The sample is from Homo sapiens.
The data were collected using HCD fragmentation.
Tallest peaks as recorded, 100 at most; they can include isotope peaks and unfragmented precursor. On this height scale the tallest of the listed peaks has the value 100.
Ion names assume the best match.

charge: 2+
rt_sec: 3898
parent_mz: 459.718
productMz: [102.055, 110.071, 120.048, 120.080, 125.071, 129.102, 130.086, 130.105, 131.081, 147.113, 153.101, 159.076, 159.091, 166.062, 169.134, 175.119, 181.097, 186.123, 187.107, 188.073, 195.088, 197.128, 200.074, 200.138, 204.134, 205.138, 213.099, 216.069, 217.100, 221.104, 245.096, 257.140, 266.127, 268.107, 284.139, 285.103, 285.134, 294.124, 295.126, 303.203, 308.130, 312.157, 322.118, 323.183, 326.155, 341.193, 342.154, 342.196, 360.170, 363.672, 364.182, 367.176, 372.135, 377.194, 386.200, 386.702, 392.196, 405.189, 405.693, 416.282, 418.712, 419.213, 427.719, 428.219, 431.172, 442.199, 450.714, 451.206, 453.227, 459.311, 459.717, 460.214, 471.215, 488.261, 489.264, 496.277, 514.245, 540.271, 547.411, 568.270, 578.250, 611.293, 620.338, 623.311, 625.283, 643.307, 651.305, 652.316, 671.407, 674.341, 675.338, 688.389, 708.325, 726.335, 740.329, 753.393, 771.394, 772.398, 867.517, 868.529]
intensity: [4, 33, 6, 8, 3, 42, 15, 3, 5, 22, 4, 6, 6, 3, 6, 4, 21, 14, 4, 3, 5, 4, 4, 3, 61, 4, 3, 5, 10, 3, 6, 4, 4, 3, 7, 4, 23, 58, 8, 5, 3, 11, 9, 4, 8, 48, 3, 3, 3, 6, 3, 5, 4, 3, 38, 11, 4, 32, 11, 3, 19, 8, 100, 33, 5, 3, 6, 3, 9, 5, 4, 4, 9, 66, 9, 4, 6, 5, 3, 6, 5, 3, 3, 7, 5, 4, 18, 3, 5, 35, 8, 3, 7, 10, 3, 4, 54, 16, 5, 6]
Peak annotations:
mz,ion
110.071,Imm-H
120.048,a1+
120.080,Imm-F
129.102,y1-H2O+
130.086,y1-NH3+
130.105,y1-H2O+ 13C
147.113,y1+
159.091,Imm-W
181.097,b2-CH4SO+
186.123,y2-H2O+
187.107,y2-NH3+
195.088,int HG
204.134,y2+
205.138,y2+ 13C
217.100,a2+
245.096,b2+
257.140,int FH-CO
284.139,int PW
285.134,int FH
323.183,y3-H2O+
341.193,y3+
342.154,int FHG
342.196,y3+ 13C
367.176,b3-CH4SO+
386.200,y6++
386.702,y6++ 13C
427.719,parent-CH4SO++
428.219,parent-CH4SO++ 13C
431.172,b3+
450.714,parent-H2O++
451.206,parent-NH3++
459.717,parent++
471.215,int WFH
488.261,y4+
489.264,y4+ 13C
514.245,b4-CH4SO+
568.270,int PWFH
651.305,b5-CH4SO+
674.341,y5+
675.338,y5+ 13C
708.325,b6-CH4SO+
771.394,y6+
772.398,y6+ 13C
Interpretation: M[Oxidation]PWFHGK
Match probability: 99%
Matched intensity: 68%